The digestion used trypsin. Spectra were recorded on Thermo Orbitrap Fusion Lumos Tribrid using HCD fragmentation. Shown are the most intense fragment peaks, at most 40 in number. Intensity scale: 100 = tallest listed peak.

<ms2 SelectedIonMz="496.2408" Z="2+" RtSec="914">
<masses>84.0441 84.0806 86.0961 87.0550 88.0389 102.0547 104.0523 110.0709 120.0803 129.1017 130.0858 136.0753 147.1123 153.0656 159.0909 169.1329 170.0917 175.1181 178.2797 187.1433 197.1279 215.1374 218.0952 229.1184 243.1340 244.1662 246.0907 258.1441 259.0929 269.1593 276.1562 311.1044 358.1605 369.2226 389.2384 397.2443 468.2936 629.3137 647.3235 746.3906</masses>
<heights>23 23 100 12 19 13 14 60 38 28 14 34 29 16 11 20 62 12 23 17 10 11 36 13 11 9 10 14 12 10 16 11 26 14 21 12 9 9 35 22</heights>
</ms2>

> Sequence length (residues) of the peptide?
Length: 8 residues.

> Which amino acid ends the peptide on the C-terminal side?
Lysine, written K.

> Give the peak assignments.
y1 +K at 147.1123 | y2 +E at 276.1562 | y3 +L at 389.2384 | y5 +EE at 647.3235 | y6 +V at 746.3906 | b2 +NM at 246.0907 | y1-H2O at 129.1017 | y1-NH3 at 130.0858 | y2-H2O at 258.1441 | y5-H2O at 629.3137 | a1 at 87.0550 | a2 at 218.0952 | VEE internal at 358.1605 | Imm-E-H2O at 84.0441 | Imm-K-NH3 at 84.0806 | Imm-L/I at 86.0961 | Imm-E at 102.0547 | Imm-M at 104.0523

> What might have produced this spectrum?
NMVEELEK, probability 0.99

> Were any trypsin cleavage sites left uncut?
No, none.